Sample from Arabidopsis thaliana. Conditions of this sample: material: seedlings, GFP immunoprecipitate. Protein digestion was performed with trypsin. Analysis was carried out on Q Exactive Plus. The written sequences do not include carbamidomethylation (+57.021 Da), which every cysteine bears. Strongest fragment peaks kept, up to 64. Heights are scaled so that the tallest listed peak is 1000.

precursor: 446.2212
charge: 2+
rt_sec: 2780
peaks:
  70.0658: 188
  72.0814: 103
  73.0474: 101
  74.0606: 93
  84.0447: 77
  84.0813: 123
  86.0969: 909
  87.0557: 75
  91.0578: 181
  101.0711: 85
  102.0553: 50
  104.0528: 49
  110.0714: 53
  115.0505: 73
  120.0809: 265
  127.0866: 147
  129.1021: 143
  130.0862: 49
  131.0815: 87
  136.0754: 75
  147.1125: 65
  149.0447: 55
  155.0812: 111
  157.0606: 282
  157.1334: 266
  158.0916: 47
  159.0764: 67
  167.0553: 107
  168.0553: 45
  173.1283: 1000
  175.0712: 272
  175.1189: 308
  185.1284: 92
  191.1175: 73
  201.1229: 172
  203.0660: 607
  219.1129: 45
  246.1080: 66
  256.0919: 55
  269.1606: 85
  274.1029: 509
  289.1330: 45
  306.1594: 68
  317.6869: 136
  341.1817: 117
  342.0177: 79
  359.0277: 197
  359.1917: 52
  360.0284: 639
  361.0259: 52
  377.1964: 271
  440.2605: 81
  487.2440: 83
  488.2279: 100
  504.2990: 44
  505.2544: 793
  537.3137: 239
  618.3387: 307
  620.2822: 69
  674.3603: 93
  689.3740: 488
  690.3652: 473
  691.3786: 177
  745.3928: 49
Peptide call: SDAIQAMR, 0.99
PTMs: none
Chemical formula: C35H62N12O13S
Calculated mass: 890.4280 Da
Mass error: -0.2 ppm
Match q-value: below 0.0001
Ions assigned: 175.1189: y1; 306.1594: y2; 377.1964: y3; 505.2544: y4; 618.3387: y5; 689.3740: y6; 203.0660: b2; 274.1029: b3; 158.0916: y1-NH3; 289.1330: y2-NH3; 487.2440: y4-H2O; 488.2279: y4-NH3; 256.0919: b3-H2O; 175.0712: a2; 246.1080: a3; 157.1334: internal AI-CO; 185.1284: internal AI; 84.0447: immonium Q-NH3; 86.0969: immonium L/I; 101.0711: immonium Q; 104.0528: immonium M